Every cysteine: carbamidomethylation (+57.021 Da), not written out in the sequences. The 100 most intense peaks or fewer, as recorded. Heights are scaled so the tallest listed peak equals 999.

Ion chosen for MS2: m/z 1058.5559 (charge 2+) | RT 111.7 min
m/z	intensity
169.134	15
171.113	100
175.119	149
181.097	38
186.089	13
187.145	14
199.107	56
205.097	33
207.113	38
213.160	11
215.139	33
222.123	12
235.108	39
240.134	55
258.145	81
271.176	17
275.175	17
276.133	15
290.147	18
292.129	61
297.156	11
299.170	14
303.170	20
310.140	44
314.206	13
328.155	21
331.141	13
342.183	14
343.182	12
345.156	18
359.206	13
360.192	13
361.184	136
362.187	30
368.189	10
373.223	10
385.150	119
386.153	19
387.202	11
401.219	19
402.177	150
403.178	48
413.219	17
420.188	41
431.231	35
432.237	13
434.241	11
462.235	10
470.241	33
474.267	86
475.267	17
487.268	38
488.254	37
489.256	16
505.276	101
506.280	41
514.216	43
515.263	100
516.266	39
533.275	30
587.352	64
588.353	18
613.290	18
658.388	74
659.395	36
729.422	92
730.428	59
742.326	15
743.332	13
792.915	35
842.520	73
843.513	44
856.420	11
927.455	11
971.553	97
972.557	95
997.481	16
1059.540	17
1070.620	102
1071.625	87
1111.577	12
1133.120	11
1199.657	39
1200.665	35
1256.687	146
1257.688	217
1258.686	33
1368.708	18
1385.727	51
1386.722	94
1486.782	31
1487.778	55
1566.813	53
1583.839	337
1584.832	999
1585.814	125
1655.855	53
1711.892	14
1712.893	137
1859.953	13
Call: GLSFGAPTEGEVELAALIADR (90%)
Error: +5.9 ppm; Bond coverage: 19 of 20; Source protein: Glutamate-1-semialdehyde 2,1-aminomutase (NMQ05_16285, A0ACD4B5E0); Order taken from the database: G1-L2
Fragment ions: 1583.839 -> y15 | 1257.688 -> y12 13C | 175.119 -> y1 | 1256.687 -> y12 | 361.184 -> y3 | 1070.620 -> y10 | 505.276 -> a6 | 515.263 -> b6-H2O | 171.113 -> b2 | 971.553 -> y9 | 972.557 -> y9 13C | 729.422 -> y7 | 1071.625 -> y10 13C | 474.267 -> y4 | 258.145 -> b3 | 658.388 -> y6 | 842.520 -> y8 | 587.352 -> y5 | 292.129 -> int. SFG | 730.428 -> y7 13C | 240.134 -> b3-H2O | 1487.778 -> y14 13C | 1566.813 -> y15-NH3 | 1385.727 -> y13 | 514.216 -> int. PTEGE | 506.280 -> a6 13C | 1199.657 -> y11 | 516.266 -> b6-H2O 13C | 659.395 -> y6 13C | 1200.665 -> y11 13C | 1258.686 -> y12 13C2 | 1486.782 -> y14 | 362.187 -> y3 13C | 533.275 -> b6 | 588.353 -> y5 13C | 290.147 -> y2 | 1368.708 -> y13-NH3 | 475.267 -> y4 13C | 276.133 -> int. FGA | 1711.892 -> y17 | 434.241 -> a5 | 387.202 -> b4-H2O | 462.235 -> b5

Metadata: Source organism: Microbacterium sp. Sample details: strain: HG3. Digestion enzyme: trypsin. Analysis was carried out on Q Exactive HF.